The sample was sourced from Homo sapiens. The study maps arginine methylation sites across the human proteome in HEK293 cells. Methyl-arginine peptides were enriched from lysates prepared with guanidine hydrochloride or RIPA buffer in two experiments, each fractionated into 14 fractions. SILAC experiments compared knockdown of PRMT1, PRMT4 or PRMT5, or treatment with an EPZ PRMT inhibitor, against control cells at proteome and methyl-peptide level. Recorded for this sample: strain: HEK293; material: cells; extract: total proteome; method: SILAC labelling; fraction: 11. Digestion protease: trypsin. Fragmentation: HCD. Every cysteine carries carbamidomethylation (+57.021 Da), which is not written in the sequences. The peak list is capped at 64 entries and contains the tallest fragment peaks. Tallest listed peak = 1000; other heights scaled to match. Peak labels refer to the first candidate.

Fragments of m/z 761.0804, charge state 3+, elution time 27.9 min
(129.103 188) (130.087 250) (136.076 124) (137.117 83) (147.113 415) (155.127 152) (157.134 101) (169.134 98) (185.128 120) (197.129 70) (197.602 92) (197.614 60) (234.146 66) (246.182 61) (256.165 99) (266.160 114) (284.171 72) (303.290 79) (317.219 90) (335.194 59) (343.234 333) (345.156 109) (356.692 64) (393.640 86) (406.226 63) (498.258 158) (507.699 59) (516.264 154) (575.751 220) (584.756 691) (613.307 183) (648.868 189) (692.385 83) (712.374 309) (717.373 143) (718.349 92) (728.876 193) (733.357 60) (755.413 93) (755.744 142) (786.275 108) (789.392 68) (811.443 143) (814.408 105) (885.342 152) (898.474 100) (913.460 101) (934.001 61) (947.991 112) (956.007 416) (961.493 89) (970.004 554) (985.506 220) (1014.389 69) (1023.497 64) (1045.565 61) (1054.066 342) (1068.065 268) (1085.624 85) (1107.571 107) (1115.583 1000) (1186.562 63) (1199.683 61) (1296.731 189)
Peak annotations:
  970.004 b19++
  147.113 y1
  1054.066 y21-H2O++
  343.234 y3
  712.374 b7
  1068.065 b21++
  130.087 y1-NH3
  985.506 b10
  1296.731 y12
  648.868 y12++
  129.103 y1-H2O
  613.307 b6
  811.443 b8
  755.744 p-NH3+++ isotope
  814.408 b16++
  913.460 b18++
  898.474 b9
  256.165 GVV internal
  169.134 PV-CO internal
  755.413 p-NH3+++
  961.493 b19-NH3++
  1085.624 y10
  692.385 y13++
  197.129 PV internal
  356.692 b7++
  406.226 b8++
  1199.683 y11
  246.182 y2
Top candidate: RPTSNGVVSSPNSTSRPTLPVK (prob. 99%)
Modified residues: none
Monoisotopic mass: 2280.2186 Da
Share of listed intensity explained: 47%
Bond coverage: 12 of 21
Source protein: SUZ RNA-binding domain-containing (SZRD1, Q7Z422)
Species: Homo sapiens
Neutral mass: 2280.219 Da
Order taken from the database: R1-G6, S13-R16, P17-T18